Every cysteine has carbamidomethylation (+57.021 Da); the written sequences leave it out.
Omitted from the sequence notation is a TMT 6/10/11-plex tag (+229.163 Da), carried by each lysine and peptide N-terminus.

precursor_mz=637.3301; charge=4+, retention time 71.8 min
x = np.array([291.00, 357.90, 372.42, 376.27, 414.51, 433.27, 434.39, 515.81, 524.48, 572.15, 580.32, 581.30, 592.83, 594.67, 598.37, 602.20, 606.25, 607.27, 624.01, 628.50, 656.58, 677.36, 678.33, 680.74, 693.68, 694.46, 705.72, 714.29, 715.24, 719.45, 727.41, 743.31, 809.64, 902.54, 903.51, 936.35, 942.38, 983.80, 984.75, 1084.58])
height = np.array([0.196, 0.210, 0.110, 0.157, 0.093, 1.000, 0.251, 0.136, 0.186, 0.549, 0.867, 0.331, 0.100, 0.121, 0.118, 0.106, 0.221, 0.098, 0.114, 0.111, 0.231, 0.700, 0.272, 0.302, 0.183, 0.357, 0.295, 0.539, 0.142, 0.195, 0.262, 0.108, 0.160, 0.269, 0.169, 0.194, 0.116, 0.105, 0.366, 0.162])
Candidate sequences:
  NYVAPADSIQAEEWYFGK [90%]
Modifications: only the fixed ones; Elemental formula: C113[13C]8H174N24[15N]2O34; Precursor error: +0.7 ppm; Intensity explained: 57%; Bond coverage: 9 of 17; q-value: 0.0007; From protein: Tyrosine-protein kinase Yes (YES1, P07947); Protein's organism: Homo sapiens; Cleavage: one end was not made by the enzyme
Fragment ions: 376.27 = y1+, 433.27 = y2+, 580.32 = y3+, 743.31 = y4+, 372.42 = y4++, 693.68 = y9++, 606.25 = b3+, 677.36 = b4+, 680.74 = b11++, 809.64 = b13++, 902.54 = b14++, 983.80 = b15++, 942.38 = b7-H2O+, 572.15 = b9-H2O++, 434.39 = y2+ iso1, 581.30 = y3+ iso1, 607.27 = b3+ iso1, 678.33 = b4+ iso1

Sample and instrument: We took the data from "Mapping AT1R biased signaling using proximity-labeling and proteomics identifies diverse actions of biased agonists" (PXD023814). Taxon: Homo sapiens. Conditions of this sample: material: cells (streptavidin-enriched proximity-labeled proteins); genotype: doxycycline-inducible AT1R-APEX overexpression; extract: biotin-streptavidin enrichment; method: TMT multiplexed labeling, Orbitrap. The enzyme used for digestion was trypsin. The technique used to fragment the peptides was CID. Fragment masses are of low resolution, good to about 0.5 m/z.